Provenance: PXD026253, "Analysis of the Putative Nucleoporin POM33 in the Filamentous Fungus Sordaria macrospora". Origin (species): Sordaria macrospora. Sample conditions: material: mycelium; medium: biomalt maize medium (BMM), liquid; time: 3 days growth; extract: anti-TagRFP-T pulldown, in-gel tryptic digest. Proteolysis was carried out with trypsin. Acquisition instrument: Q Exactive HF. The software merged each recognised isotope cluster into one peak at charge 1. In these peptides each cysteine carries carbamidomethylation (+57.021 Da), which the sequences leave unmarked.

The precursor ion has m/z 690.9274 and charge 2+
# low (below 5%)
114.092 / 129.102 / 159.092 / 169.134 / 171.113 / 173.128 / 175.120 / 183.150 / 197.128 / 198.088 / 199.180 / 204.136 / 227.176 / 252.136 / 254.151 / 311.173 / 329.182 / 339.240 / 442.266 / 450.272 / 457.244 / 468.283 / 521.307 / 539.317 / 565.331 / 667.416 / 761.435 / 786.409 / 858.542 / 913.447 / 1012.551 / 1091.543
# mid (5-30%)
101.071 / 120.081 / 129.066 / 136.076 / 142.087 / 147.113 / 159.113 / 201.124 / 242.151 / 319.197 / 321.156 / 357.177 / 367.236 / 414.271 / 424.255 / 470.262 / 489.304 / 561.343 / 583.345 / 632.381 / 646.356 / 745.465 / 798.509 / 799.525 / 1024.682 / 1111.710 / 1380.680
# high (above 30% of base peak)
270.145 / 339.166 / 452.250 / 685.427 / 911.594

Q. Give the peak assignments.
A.
339.166,b3-18
685.427,y7
911.594,y9
452.250,b4-18
270.145,b2
798.509,y8
357.177,b3
470.262,b4
414.271,y4-18
583.345,b5
1111.710,y11
489.304,y5
319.197,y3
1024.682,y10
367.236,int(IPVG)
242.151,a2
101.071,imm Q
142.087,b1
201.124,y2-17
147.113,y1
329.182,a3
254.151,int(PVG)
442.266,a4
468.283,int(PVGLT)
129.102,y1-18
667.416,y7-18
114.092,a1
227.176,int(IL)
252.136,b2-18
197.128,int(PV)
539.317,int(PVGLTA)
169.134,int(PV-28)
565.331,b5-18
199.180,int(IL-28)
171.113,int(GL)

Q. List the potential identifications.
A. (fo)-IQSILIPVGLTAK
Match confidence: probable